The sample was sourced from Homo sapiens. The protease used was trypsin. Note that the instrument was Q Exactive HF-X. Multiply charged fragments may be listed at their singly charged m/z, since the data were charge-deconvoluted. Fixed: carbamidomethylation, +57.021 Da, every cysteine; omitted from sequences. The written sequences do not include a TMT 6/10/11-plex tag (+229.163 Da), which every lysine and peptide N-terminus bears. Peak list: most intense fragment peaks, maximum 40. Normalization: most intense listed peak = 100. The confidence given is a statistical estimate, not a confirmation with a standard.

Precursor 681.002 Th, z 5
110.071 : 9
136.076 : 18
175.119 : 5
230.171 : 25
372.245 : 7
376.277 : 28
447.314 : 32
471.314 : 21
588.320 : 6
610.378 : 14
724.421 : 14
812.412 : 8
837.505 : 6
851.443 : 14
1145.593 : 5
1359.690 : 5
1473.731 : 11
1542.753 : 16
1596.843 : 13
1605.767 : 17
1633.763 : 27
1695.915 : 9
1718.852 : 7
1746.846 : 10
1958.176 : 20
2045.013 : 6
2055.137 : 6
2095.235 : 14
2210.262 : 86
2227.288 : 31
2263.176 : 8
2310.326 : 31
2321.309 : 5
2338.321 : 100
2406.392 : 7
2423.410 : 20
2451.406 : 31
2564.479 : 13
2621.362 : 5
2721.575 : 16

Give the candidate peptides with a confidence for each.
LQIELGKCKAEHDQLLLNYAK
Conf.: 99%

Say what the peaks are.
110.071 is imm H | 136.076 is imm Y | 230.171 is whole tag | 376.277 is y1 | 447.314 is y2 | 471.314 is b2 | 610.378 is y3 | 724.421 is y4 | 837.505 is y5 | 1958.176 is b11 | 2095.235 is b12 | 2210.262 is b13 | 2310.326 is a14 | 2321.309 is b14-NH3 | 2338.321 is b14 | 2423.410 is a15 | 2451.406 is b15 | 2564.479 is b16